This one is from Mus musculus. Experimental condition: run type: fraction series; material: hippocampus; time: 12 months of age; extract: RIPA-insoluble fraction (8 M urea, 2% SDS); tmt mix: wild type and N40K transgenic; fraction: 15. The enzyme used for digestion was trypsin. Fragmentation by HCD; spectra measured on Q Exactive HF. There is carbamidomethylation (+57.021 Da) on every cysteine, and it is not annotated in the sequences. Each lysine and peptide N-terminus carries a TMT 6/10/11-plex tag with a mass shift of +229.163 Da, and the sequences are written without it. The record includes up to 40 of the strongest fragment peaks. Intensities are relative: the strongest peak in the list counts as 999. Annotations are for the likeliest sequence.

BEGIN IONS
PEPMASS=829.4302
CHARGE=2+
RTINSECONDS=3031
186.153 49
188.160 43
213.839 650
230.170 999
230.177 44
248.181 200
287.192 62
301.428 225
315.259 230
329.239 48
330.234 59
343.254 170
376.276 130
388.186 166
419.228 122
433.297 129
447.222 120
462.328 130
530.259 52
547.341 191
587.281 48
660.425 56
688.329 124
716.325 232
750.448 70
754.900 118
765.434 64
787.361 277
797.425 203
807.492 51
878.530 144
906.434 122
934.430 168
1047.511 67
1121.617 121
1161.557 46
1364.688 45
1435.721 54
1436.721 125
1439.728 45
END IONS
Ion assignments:
376.28  y1
433.30  y2
547.34  y3
660.43  y4
807.49  y5
878.53  y6
287.19  b1
447.22  b2
530.26  b3-CH4SO
587.28  b4-CH4SO
716.33  b5-CH4SO
787.36  b6-CH4SO
934.43  b7-CH4SO
1047.51  b8-CH4SO
1161.56  b9-CH4SO
419.23  a2
797.43  precursor-CH4SO++
230.17  whole tag
What it could be:
#1 GCM[Oxidation]GEAFLNGK (99%)
PTMs: oxidation on M3 | Chemical formula: C65[13C]8H118N16[15N]2O21S2 | Calculated monoisotopic mass: 1656.8369 Da | Explained intensity: 52% | Bond coverage: 8 of 10 | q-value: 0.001 | Precursor neutral mass: 1656.846 Da